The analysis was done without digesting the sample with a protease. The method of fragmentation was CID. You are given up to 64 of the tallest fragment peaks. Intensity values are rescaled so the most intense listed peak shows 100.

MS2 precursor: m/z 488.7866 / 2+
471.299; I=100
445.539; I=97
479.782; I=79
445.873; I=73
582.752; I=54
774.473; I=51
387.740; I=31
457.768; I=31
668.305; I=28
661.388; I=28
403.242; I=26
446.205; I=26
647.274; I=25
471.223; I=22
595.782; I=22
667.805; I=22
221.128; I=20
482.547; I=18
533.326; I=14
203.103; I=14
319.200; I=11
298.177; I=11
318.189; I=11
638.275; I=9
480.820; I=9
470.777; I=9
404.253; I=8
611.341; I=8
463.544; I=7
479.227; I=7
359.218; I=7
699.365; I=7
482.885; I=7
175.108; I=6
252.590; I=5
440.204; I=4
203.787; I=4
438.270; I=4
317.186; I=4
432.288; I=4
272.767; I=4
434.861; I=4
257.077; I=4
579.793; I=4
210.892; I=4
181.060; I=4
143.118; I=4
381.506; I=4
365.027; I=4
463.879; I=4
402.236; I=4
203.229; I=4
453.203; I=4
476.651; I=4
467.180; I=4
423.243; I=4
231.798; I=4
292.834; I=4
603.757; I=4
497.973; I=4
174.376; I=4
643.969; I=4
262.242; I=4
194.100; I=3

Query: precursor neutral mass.
The neutral mass is 975.559 Da, from (m/z − 1.00728) × 2.

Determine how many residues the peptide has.
Residue count: 9.

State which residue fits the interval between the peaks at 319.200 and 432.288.
The observed gap, 113.088, agrees with the residue mass of leucine or isoleucine (L/I), 113.084.

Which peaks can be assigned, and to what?
ion	m/z
a(2)	175.108
b(2)	203.103
b(3)-H2O	298.177
y(3)	319.200
y(7) 2+	387.740
y(4)	432.288
y(8) 2+	438.270
precursor-H2O 2+	479.782
y(5)	533.326
y(6)	661.388
y(7)	774.473

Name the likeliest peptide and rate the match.
  TTLQTIATK (99%)